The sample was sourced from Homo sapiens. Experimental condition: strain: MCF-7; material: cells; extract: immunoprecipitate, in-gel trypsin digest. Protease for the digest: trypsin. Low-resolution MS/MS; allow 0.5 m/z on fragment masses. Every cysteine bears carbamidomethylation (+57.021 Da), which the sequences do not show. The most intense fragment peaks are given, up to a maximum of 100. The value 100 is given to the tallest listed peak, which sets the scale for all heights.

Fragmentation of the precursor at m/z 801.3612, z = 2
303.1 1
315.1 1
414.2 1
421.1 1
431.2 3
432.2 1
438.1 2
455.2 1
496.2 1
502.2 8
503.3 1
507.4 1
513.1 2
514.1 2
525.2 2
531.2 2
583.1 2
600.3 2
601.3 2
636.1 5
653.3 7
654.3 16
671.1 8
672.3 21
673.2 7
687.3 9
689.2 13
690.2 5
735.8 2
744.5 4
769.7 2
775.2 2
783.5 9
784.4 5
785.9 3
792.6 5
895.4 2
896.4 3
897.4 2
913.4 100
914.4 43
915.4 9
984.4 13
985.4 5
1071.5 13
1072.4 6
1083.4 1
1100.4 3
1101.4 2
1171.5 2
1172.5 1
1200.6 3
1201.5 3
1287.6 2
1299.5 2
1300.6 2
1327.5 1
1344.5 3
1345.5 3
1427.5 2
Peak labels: 303.1 is y2, 315.1 is b3, 431.2 is y3, 502.2 is y4, 503.3 is y4 13C, 513.1 is b5-H2O, 531.2 is b5, 600.3 is b6-H2O, 671.1 is b7-H2O, 672.3 is b7-NH3, 673.2 is b7-NH3 13C, 687.3 is y6, 689.2 is b7, 690.2 is b7 13C, 744.5 is y14^2+, 895.4 is y8-H2O, 896.4 is y8-NH3, 913.4 is y8, 914.4 is y8 13C, 915.4 is b9, 984.4 is y9, 985.4 is y9 13C, 1071.5 is y10, 1083.4 is b11-NH3, 1100.4 is b11, 1101.4 is b11 13C, 1171.5 is b12, 1172.5 is b12 13C, 1200.6 is y11, 1287.6 is y12, 1299.5 is b13, 1300.6 is b13 13C, 1344.5 is y13, 1345.5 is y13 13C
Interpretation: NE[Methyl]GSESAPEGQAQQR
Estimated confidence: 0.90
Formula: C62H100N22O28
Calculated monoisotopic mass: 1600.7077 Da
Precursor error: +0.1 ppm
Backbone bonds with an ion: 11 of 14
Species: Homo sapiens
Precursor neutral mass: 1600.708 Da
Order taken from the database: P8-E9, G10-Q11, Q14-R15